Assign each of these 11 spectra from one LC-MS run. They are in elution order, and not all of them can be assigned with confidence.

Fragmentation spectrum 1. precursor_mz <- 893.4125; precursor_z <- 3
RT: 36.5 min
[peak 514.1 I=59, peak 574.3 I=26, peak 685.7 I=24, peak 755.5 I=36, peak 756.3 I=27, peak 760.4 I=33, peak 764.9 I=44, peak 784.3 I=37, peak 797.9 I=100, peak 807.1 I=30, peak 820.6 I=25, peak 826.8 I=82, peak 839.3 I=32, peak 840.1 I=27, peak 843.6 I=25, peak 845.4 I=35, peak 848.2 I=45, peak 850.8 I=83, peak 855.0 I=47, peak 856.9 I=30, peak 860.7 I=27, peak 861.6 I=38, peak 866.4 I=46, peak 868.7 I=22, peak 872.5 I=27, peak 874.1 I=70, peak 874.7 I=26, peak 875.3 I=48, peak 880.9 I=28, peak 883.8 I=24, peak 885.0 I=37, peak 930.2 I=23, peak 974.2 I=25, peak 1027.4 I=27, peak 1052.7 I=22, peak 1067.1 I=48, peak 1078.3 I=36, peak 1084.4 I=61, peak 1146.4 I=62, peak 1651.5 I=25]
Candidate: LKDSGTYTC(cam)TASN(deam)EAGSSSSSAAVAVR 35% / LKDSGTYTC(cam)TASNEAGSSSSSAAVAVR selected as M+1 5% / none of these 60%
The 1 Da shift has two readings: isotope or deamidation.
Fragment assignments, taking the likeliest candidate: 826.8 y18²⁺ | 514.1 b9²⁺ | 866.4 b8 | 848.2 b8-H2O | 1078.3 y12 | 760.4 y8 | 872.5 b17²⁺ | 574.3 a6 | 820.6 b16-H2O²⁺ or b16-NH3²⁺

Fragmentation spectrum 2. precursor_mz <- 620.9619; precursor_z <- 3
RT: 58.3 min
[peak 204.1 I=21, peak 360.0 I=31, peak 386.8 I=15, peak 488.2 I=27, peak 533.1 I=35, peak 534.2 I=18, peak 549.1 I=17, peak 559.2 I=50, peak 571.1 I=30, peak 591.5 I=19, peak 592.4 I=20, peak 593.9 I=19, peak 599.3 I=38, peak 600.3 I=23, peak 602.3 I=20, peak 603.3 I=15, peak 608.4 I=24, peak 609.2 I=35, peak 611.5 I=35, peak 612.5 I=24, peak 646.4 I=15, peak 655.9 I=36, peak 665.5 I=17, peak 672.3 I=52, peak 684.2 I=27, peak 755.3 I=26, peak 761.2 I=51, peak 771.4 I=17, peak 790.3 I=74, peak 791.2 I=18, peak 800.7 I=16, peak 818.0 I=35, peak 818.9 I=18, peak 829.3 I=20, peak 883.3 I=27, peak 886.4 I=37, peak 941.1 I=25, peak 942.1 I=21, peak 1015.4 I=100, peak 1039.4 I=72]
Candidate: LEQ(deam)QVDDLEGSLEQEK 40% / LEQQ(deam)VDDLEGSLEQEK 40% / none of these 20%
Too few site-determining ions to place the modification firmly.
Fragment assignments, taking the likeliest candidate: 790.3 y7 | 599.3 b5 | 655.9 b12-H2O²⁺ | 533.1 y4 | 571.1 a5 | 608.4 b11²⁺ | 829.3 b7 | 791.2 y7 iso1 | 800.7 y14-H2O²⁺ | 646.4 y5

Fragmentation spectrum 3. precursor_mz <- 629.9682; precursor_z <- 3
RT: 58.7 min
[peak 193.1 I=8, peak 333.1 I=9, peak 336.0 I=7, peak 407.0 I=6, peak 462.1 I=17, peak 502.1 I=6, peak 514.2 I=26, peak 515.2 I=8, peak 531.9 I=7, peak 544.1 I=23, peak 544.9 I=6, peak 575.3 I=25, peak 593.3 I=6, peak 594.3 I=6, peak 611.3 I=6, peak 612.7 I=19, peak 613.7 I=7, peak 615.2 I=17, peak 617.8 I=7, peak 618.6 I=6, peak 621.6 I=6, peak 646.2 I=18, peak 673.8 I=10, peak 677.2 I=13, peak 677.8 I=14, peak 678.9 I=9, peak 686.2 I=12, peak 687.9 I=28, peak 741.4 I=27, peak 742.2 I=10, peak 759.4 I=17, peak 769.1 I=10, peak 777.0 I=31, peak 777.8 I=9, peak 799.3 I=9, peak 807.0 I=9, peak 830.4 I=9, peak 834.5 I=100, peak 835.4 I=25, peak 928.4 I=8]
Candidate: GYN(deam)AQEYYDRIPELR 90%
Formula: C84H122N22O28; Matched intensity: 49%
Fragment assignments: 834.5 y13²⁺ | 777.0 y12²⁺ | 687.9 b11²⁺ | 741.4 y11²⁺ | 514.2 y4 | 612.7 y9²⁺ | 646.2 b6-H2O | 677.8 y10²⁺ | 193.1 a2 | 515.2 y4 iso1 | 336.0 b3 | 407.0 b4

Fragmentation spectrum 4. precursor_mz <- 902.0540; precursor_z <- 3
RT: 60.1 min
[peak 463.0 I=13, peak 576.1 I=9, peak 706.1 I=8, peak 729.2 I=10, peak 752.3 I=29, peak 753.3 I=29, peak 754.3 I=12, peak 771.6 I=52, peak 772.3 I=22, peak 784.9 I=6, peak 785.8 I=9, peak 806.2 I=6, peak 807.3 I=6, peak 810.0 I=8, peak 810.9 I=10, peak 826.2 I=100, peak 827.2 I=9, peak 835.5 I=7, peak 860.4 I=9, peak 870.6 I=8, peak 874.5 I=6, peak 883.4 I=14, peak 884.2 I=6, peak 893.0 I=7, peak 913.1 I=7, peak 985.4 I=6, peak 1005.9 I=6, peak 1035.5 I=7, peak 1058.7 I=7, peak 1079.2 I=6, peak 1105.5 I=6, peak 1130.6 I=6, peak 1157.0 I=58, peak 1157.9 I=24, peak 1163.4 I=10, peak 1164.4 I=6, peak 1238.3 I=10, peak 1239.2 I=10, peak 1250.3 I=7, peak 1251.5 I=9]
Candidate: VEYPVM(ox)YSTDPEN(deam)GHMFNC(cam)IQR 65% / VEYPVM(ox)YSTDPENGHMFN(deam)C(cam)IQR 15% / none of these 20%
Too few site-determining ions to place the modification firmly.
Fragment assignments, taking the likeliest candidate: 826.2 y20³⁺ | 1157.0 y19²⁺ | 752.3 y12²⁺ | 772.3 b13²⁺ | 1238.3 y20²⁺ | 576.1 y4 | 810.0 y13²⁺ | 1105.5 y8

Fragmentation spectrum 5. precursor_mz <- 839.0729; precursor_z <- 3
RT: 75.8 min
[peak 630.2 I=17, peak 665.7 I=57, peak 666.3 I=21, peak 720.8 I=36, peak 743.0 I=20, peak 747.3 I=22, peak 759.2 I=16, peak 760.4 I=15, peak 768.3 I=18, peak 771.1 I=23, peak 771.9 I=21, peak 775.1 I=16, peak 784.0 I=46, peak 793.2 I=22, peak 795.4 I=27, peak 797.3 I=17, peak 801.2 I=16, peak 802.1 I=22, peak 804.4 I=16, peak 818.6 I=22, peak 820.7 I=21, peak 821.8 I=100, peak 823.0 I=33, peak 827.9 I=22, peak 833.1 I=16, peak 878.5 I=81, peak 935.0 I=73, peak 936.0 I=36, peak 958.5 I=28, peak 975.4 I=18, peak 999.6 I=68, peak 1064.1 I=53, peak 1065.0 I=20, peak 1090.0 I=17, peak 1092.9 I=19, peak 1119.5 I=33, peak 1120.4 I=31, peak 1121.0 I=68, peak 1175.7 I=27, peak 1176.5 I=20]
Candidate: QFLEELLTTQ(deam)C(cam)DRFSQEEIK 30% / QFLEELLTTQC(cam)DRFSQ(deam)EEIK 10% / none of these 60%
Too few site-determining ions to place the modification firmly.
Fragment assignments, taking the likeliest candidate: 821.8 y13²⁺ | 878.5 y14²⁺ | 935.0 y15²⁺ | 999.6 y16²⁺ or b16²⁺ | 1121.0 y18²⁺ | 1064.1 y17²⁺ or b17²⁺ | 720.8 y11²⁺ | 818.6 b13²⁺ | 630.2 b5-NH3 | 833.1 p-H2O³⁺

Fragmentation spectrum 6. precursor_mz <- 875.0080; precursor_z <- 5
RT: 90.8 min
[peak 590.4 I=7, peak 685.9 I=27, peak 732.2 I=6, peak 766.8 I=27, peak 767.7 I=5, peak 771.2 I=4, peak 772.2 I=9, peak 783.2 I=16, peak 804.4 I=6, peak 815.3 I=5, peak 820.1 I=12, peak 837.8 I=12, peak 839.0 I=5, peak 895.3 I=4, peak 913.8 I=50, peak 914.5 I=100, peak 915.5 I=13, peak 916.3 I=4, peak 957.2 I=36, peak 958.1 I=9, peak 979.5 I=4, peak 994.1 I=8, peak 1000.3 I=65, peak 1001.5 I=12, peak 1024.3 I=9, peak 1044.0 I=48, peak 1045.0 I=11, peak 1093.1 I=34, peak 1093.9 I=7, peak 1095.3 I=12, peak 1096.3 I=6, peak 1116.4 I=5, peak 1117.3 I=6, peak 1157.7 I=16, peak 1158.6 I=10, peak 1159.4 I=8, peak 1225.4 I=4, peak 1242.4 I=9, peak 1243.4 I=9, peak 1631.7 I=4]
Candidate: LNEIDFYEAFMEEPMTIPDKPN(deam)SEEEIVSFVEEHRR 55% / LNEIDFYEAFMEEPMTIPDKPNSEEEIVSFVEEHRR selected as M+1 5% / none of these 40%
The 1 Da shift has two readings: isotope or deamidation.
Fragment assignments, taking the likeliest candidate: 914.5 y23³⁺ | 1000.3 y25³⁺ | 1044.0 y26³⁺ | 957.2 y24³⁺ | 1093.1 y27³⁺ | 766.8 y19³⁺ | 1095.3 b9 | 1242.4 b10 | 1243.4 b10 iso1 | 1024.3 b8 | 732.2 b6 | 1096.3 b9 iso1 | 804.4 y20³⁺ | 979.5 y16²⁺ | 1225.4 b10-NH3 | 895.3 b7 | 1631.7 b13

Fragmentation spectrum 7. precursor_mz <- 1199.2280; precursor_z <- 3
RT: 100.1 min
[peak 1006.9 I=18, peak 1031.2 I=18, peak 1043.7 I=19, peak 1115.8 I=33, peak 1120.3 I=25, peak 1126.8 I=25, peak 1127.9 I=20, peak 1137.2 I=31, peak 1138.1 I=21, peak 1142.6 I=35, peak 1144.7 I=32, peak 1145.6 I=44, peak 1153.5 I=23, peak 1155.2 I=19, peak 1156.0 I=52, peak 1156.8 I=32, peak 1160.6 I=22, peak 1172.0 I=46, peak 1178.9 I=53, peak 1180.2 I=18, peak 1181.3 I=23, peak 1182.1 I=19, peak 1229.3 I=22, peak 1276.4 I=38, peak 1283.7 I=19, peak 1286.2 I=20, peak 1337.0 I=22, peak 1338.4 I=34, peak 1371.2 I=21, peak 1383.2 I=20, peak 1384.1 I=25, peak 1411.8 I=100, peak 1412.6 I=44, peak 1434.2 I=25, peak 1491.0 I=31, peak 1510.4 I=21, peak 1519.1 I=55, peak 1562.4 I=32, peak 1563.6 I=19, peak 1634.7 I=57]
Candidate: unassigned

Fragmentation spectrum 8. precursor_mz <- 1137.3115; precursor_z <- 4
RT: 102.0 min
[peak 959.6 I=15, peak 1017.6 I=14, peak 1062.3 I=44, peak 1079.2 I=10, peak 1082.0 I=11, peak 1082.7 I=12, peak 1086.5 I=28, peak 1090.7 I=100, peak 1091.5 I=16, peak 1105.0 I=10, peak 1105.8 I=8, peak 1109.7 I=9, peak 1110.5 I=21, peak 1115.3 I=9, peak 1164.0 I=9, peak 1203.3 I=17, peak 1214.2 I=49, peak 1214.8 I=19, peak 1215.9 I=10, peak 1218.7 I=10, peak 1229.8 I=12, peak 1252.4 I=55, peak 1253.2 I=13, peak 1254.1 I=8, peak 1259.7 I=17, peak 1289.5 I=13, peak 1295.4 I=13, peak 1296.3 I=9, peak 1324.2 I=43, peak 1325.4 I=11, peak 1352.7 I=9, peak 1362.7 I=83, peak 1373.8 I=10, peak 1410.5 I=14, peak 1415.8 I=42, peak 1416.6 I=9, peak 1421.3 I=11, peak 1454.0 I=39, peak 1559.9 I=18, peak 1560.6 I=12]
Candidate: SVNC(cam)DSQDPTVSHPEFLNLWWDTFTTNVLPLLQHHGLVK selected as M+1 60% / SVN(deam)C(cam)DSQDPTVSHPEFLNLWWDTFTTNVLPLLQHHGLVK 15% / none of these 25%
The 1 Da shift has two readings: isotope or deamidation.
Fragment assignments, taking the likeliest candidate: 1362.7 y35³⁺ | 1252.4 y32³⁺ | 1214.2 y31³⁺ | 1324.2 y34³⁺ | 1415.8 y36³⁺ | 1454.0 y37³⁺ | 1110.5 y19²⁺ | 1559.9 y26²⁺ | 1259.7 y21²⁺ | 1203.3 y20²⁺ or b11 | 1164.0 b20²⁺

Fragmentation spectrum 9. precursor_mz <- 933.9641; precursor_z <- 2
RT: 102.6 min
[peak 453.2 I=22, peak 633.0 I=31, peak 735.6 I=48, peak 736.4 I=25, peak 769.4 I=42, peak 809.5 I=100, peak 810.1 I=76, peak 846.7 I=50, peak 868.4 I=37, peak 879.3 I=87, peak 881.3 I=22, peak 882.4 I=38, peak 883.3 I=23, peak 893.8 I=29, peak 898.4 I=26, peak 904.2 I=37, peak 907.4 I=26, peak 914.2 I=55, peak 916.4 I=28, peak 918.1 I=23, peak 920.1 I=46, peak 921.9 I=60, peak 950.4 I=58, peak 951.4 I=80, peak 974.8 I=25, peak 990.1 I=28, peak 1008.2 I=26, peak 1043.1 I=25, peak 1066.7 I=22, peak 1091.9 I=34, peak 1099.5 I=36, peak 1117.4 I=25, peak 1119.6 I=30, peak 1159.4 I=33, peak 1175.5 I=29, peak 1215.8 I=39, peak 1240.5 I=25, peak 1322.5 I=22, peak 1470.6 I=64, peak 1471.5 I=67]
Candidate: TFFPEFFFAVVAC(cam)GVK selected as M+1 70% / none of these 30%
Fragment assignments: 809.5 y14²⁺ | 1471.5 y13 iso1 | 1470.6 y13 | 950.4 y9 | 769.4 b6 | 633.0 y6 | 916.4 b7 | 898.4 b7-H2O | 736.4 y13²⁺

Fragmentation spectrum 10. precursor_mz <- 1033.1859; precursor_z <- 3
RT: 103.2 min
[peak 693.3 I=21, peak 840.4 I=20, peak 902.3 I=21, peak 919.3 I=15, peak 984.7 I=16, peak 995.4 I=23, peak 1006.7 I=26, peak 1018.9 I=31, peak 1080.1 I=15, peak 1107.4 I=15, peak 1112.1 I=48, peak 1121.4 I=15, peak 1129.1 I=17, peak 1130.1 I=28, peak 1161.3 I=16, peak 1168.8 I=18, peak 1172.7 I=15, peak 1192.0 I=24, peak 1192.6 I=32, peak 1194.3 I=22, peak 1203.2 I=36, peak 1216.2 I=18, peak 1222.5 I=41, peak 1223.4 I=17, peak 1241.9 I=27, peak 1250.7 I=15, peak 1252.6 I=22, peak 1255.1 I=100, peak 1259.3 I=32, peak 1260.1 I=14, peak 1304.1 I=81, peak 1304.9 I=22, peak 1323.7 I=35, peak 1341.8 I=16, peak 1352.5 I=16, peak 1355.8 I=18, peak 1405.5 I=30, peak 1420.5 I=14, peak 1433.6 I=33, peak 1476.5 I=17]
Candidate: DAAHLVNQDDPN(deam)VLEIWNLVFIQYNR 30% / DAAHLVNQDDPNVLEIWN(deam)LVFIQYNR 10% / DAAHLVN(deam)QDDPNVLEIWNLVFIQYNR 5% / DAAHLVNQ(deam)DDPNVLEIWNLVFIQYNR 5% / none of these 50%
Too few site-determining ions to place the modification firmly.
Fragment assignments, taking the likeliest candidate: 1203.2 b21²⁺ | 1323.7 b23²⁺ | 1259.3 b22²⁺ | 1405.5 b24²⁺ | 1194.3 b21-H2O²⁺ | 693.3 y5 | 840.4 y6 | 1352.5 y22²⁺ or y10 | 1250.7 b22-H2O²⁺ | 1080.1 b19²⁺ | 1420.5 y23²⁺

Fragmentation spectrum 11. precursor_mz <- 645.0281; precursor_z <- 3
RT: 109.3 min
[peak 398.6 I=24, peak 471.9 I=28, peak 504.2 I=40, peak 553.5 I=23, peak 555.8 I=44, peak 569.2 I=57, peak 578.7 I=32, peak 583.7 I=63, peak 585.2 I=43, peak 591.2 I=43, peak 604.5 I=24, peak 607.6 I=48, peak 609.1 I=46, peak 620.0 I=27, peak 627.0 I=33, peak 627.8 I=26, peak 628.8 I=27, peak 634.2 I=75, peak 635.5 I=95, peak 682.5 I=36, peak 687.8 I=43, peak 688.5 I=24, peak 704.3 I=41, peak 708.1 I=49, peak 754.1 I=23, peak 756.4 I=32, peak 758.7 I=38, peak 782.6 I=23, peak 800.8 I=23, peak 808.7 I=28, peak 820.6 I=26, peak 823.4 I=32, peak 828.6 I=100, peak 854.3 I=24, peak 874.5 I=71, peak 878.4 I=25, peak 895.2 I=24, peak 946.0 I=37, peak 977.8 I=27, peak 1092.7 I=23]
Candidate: ITVVGVGAVGMACAISILMK 80% / none of these 20%
Fragment assignments: 828.6 b18²⁺ | 569.2 b6 or y11²⁺ | 591.2 y5 | 704.3 y6 | 504.2 y4 | 682.5 y14²⁺ | 878.4 y8

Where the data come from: The proteins were cleaved with trypsin. Ion dissociation was performed by CID. Low-resolution MS/MS; allow 0.5 m/z on fragment masses.